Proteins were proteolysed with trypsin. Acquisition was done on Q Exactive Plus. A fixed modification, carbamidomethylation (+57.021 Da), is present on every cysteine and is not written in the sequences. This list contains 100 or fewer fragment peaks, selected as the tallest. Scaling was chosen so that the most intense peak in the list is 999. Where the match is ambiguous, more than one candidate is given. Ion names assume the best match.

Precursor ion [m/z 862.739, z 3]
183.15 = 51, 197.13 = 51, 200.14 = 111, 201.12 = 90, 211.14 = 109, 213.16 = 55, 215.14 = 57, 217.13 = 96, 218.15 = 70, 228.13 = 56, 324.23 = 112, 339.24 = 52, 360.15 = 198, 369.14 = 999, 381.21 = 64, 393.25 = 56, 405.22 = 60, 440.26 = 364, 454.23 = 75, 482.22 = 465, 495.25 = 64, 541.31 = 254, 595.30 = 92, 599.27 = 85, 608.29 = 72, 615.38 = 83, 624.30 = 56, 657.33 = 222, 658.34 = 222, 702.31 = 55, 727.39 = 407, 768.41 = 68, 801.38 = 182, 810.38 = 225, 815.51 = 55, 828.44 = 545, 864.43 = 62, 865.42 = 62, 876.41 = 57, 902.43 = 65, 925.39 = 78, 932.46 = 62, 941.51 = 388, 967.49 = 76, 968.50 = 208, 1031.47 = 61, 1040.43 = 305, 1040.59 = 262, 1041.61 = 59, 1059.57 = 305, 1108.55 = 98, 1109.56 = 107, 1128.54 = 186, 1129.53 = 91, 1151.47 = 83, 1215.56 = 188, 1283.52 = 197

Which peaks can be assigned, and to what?
1040.43 = y8, 1059.57 = b9, 810.38 = y6, 1283.52 = y10, 200.14 = y2-H2O, 201.12 = y2-NH3, 615.38 = b5, 1151.47 = y9-NH3, 925.39 = y7, 218.15 = y2, 381.21 = y3, 495.25 = y4, 624.30 = y5, 815.51 = b7

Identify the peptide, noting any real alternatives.
KYPIISIEDPFDQDDWENYAK (confidence 99%)